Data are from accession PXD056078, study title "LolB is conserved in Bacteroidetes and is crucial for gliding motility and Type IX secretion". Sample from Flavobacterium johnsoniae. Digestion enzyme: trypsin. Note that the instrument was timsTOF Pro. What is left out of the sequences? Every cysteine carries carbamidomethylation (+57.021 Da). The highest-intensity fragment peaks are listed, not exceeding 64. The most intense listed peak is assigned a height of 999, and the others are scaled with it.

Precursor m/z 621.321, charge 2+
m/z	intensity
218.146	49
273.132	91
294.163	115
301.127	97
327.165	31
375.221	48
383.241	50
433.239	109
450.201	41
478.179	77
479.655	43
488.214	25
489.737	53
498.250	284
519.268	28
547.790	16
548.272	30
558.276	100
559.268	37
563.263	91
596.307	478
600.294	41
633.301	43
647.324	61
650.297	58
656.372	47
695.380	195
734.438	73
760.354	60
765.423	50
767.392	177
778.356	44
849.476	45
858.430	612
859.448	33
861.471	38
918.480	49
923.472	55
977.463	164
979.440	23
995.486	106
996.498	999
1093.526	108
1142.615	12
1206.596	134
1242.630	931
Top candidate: FVHYVYSQAK (prob. 99%)
PTMs: none
Elemental formula: C60H84N14O15
Monoisotopic mass: 1240.6241 Da
From protein: Ring-1,2-phenylacetyl-CoA epoxidase subunit PaaE (SAMN05444388_101898, A0A1M5HKE0)
Location: 173-182
Observed mass: 1240.627 Da
Peptide ends: one end was not made by the enzyme
Residues whose order the peaks leave open: S7-Q8
Peak assignments: 218.15 [y2 +AK] | 433.24 [y4 +SQ] | 596.31 [y5 +Y] | 695.38 [y6 +V] | 858.43 [y7 +Y] | 995.49 [y8 +H] | 498.25 [y8^2+] | 547.79 [y9^2+ +V] | 548.27 [b9^2+] | 489.74 [y8-NH3^2+] | 450.20 [YSQA internal] | 563.26 [HYVY internal]